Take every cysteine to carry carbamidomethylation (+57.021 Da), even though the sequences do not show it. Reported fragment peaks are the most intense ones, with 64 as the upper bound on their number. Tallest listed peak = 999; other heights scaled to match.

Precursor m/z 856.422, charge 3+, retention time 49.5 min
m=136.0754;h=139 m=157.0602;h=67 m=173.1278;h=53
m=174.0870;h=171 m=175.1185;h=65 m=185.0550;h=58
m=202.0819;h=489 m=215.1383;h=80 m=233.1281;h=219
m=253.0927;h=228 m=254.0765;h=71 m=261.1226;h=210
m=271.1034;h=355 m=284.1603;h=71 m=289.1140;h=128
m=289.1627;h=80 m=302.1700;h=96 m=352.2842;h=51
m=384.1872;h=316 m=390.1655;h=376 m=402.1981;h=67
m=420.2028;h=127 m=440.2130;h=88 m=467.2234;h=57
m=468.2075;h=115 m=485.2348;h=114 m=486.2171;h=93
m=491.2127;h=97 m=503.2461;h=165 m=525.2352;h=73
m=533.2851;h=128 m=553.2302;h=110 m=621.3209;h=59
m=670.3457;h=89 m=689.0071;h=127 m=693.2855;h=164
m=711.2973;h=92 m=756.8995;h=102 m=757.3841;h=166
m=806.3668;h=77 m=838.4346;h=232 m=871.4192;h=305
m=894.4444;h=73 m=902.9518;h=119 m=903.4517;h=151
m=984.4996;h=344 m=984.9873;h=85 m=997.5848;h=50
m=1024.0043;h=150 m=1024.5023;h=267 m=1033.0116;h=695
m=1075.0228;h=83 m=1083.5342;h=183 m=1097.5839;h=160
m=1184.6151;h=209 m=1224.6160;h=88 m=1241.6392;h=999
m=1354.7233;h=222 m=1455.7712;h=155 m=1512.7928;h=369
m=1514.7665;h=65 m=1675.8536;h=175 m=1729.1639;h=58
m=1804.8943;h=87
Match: NSSLTPYEYGTIGSLLNSHLMNR (0.99)
PTMs: none
Formula: C111H175N31O37S
Explained intensity: 85%
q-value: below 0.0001
Order taken from the database: N1-S2, P6-Y7, N17-S18
Ions assigned:
m=136.0754;h=139[imm(Y)] m=157.0602;h=67[?] m=173.1278;h=53[?]
m=174.0870;h=171[a2] m=175.1185;h=65[y1] m=185.0550;h=58[b2-NH3]
m=202.0819;h=489[b2] m=215.1383;h=80[int LT] m=233.1281;h=219[int PY-CO]
m=253.0927;h=228[?] m=254.0765;h=71[?] m=261.1226;h=210[int PY]
m=271.1034;h=355[b3-H2O] m=284.1603;h=71[int SLT-H2O] m=289.1140;h=128[b3]
m=289.1627;h=80[y2] m=302.1700;h=96[int SLT] m=352.2842;h=51[?]
m=384.1872;h=316[b4-H2O] m=390.1655;h=376[int PYE] m=402.1981;h=67[b4]
m=420.2028;h=127[y3] m=440.2130;h=88[?] m=467.2234;h=57[?]
m=468.2075;h=115[?] m=485.2348;h=114[b5-H2O] m=486.2171;h=93[b5-NH3]
m=491.2127;h=97[int TPYE] m=503.2461;h=165[b5] m=525.2352;h=73[?]
m=533.2851;h=128[y4] m=553.2302;h=110[int PYEY] m=621.3209;h=59[y11 2+]
m=670.3457;h=89[y5] m=689.0071;h=127[?] m=693.2855;h=164[?]
m=711.2973;h=92[int PYEYGT] m=756.8995;h=102[y14 2+] m=757.3841;h=166[?]
m=806.3668;h=77[?] m=838.4346;h=232[y15 2+] m=871.4192;h=305[y7]
m=894.4444;h=73[y16-NH3 2+] m=902.9518;h=119[y16 2+] m=903.4517;h=151[y16 2+ isotope]
m=984.4996;h=344[y8] m=984.9873;h=85[?] m=997.5848;h=50[?]
m=1024.0043;h=150[y18-H2O 2+] m=1024.5023;h=267[y18-NH3 2+] m=1033.0116;h=695[y18 2+]
m=1075.0228;h=83[y19-NH3 2+] m=1083.5342;h=183[y19 2+] m=1097.5839;h=160[y9]
m=1184.6151;h=209[y10] m=1224.6160;h=88[y11-NH3] m=1241.6392;h=999[y11]
m=1354.7233;h=222[y12] m=1455.7712;h=155[y13] m=1512.7928;h=369[y14]
m=1514.7665;h=65[?] m=1675.8536;h=175[y15] m=1729.1639;h=58[?]
m=1804.8943;h=87[y16]

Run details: The biological source of the sample is Prevotella intermedia ATCC 25611 = DSM 20706. Recorded for this sample: strain: ATCC 25611. The protein sample was treated with trypsin for digestion. Measured on Orbitrap Fusion Lumos.